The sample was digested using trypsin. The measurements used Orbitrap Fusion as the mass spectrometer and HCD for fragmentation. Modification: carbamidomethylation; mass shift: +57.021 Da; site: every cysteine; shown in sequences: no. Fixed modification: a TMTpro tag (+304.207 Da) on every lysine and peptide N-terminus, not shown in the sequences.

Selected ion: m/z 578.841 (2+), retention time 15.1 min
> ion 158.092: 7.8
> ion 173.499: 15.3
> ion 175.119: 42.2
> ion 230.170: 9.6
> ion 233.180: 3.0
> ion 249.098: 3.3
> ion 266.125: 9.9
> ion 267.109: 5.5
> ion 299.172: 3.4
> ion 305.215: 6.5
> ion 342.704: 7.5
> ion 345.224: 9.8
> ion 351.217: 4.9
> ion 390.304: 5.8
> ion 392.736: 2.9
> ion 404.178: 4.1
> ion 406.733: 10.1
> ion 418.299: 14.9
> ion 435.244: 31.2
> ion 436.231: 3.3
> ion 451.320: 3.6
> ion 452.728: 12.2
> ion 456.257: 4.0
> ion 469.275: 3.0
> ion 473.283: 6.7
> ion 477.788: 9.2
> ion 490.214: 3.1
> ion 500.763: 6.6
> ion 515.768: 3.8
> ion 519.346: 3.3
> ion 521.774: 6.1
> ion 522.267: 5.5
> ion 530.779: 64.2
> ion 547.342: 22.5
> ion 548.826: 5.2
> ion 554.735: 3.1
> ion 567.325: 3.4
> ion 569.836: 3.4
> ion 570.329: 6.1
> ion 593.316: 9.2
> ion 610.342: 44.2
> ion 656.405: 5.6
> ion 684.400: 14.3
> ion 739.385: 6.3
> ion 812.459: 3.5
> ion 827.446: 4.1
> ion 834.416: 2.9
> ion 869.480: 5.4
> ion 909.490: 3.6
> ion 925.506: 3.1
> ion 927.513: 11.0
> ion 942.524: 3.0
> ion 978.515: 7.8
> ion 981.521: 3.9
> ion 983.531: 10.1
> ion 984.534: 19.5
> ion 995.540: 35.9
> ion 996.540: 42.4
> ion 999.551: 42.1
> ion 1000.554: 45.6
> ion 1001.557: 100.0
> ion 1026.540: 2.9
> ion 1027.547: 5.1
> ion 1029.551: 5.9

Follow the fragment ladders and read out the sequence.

Given a precursor m/z of 578.841 and a charge of 2+, the neutral mass equals 1155.667 Da.

The y ions, taken from the C-terminus, build up from water plus a proton (19.018):
y1 175.119: +156.101 = R
y3 345.224: +170.105 = perhaps A + V, or G + L/I (order unknown)
y4 473.283: +128.059 = Q
y5 610.342: +137.059 = H
y6 739.385: +129.043 = E
Delta mass, final y ion to intact peptide (MH+): 417.29 = L/I with the terminal +304.21

b fragments, read from the N-terminus, starting with one proton (1.007):
b1 418.299: +417.292 = L/I with the terminal +304.21
b2 547.342: +129.043 = E
b3 684.400: +137.058 = H
b4 812.459: +128.059 = Q
b5 869.480: +57.021 = G
Going from the last b ion to the whole peptide (MH+ minus water): 269.18 = perhaps L/I + R (order unknown)

From b 869.480, y 175.119 and the neutral mass: 113.08 = L/I

The matching sequence is LEHQGIR, which has a calculated mass of 1155.668 Da. Telling L from I takes more than these masses.

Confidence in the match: secure
Peak annotations:
ion	m/z
y1-NH3	158.092
y1	175.119
int(QGI)	299.172
cleaved tag	305.215
y3	345.224
a1	390.304
b4 2+	406.733
b1	418.299
b5 2+	435.244
int(HQGI)	436.231
y4-NH3	456.257
y4	473.283
a2	519.346
b2	547.342
prec-H2O 2+	569.836
prec-NH3 2+	570.329
y5-NH3	593.316
y5	610.342
a3	656.405
b3	684.400
y6	739.385
b4	812.459
b5	869.480